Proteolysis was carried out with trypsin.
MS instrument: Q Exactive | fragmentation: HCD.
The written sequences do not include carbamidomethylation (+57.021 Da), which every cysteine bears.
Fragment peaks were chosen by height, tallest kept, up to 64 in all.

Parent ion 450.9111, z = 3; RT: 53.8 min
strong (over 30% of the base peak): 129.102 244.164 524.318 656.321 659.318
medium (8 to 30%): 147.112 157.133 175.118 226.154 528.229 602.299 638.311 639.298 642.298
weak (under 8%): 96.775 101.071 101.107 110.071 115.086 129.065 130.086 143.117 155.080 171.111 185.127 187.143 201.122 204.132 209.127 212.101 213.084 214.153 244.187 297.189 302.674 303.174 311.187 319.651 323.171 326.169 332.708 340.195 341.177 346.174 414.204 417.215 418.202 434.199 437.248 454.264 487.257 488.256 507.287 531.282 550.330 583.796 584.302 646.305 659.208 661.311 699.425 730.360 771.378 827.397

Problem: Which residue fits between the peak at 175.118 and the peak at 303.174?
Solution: The spacing comes out at 128.056. That corresponds to glutamine (Q), residue mass 128.059.

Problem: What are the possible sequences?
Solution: ALKPNPAGNANQR
Confidence: confident, 99%

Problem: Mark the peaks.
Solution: y6+ = 659.318, b5+ = 524.318, y1+ = 175.118, a2+ = 157.133, y6-NH3+ = 642.298, y5+ = 602.299, y4+ = 488.256, y7+ = 730.360, y8++ = 414.204, imm(Q) = 101.071, y11++ iso1 = 584.302, b5-NH3+ = 507.287, imm(K) = 101.107, y11++ = 583.796, y8+ = 827.397, y3+ = 417.215, b6++ = 311.187, y2+ = 303.174, b2+ = 185.127, int KPN = 340.195, b6-NH3++ = 302.674, int KPNP = 437.248
Apparently also in the isolation window: KPDLSDPK [z=2] - y1+ = 147.112, b2+ = 226.154, y2+ = 244.164, b3+ = 341.177, b4+ = 454.264, b6+ = 656.321, y7+ = 771.378